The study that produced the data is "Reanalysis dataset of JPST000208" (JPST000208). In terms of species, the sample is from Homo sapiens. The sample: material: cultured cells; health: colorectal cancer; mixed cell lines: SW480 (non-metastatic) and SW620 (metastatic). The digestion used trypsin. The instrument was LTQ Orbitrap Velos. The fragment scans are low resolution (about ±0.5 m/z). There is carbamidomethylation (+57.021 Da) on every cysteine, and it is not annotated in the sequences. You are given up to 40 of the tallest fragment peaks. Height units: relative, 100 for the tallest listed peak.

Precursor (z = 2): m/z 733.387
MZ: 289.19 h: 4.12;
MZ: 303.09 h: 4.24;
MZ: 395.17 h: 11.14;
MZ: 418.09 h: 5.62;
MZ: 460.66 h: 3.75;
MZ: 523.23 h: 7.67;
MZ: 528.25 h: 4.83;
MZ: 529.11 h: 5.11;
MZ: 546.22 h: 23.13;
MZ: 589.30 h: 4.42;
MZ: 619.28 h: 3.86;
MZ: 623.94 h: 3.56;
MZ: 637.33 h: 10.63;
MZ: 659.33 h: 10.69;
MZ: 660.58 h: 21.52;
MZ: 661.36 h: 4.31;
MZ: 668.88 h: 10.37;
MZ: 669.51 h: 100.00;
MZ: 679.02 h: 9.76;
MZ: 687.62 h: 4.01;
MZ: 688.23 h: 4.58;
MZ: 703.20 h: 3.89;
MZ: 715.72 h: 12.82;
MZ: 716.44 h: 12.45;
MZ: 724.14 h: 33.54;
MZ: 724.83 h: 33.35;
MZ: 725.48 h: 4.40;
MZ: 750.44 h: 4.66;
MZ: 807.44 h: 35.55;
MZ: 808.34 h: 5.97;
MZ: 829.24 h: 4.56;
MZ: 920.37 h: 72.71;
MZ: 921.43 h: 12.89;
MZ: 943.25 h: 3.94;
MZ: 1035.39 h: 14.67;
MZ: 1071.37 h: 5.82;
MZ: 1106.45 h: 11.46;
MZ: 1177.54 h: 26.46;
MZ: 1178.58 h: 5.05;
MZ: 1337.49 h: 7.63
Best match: KCAADLGLNKGYR
Reliability: 0.99
Alternative assignments: none close
Modifications: only the fixed ones | Calculated mass: 1464.7507 Da | Protein match: Adenosine 5'-monophosphoramidase HINT1 (HINT1, P49773) | Neutral mass: 1464.759 Da | Residues the ladder does not order: G11-R13
Matched peaks: b2 = 289.19 | y3 = 395.17 | y8++ = 460.66 | y4 = 523.23 | b5-H2O = 528.25 | b5-NH3 = 529.11 | b5 = 546.22 | y11++ = 589.30 | y5-H2O = 619.28 | y5 = 637.33 | b6 = 659.33 | y12++ = 669.51 | a7 = 688.23 | b7 = 716.44 | p-H2O++ = 724.14 | y6 = 750.44 | y7 = 807.44 | y7 iso1 = 808.34 | b8 = 829.24 | y8 = 920.37 | y8 iso1 = 921.43 | b9 = 943.25 | y9 = 1035.39 | b10 = 1071.37 | y10 = 1106.45 | y11 = 1177.54 | y11 iso1 = 1178.58 | y12 = 1337.49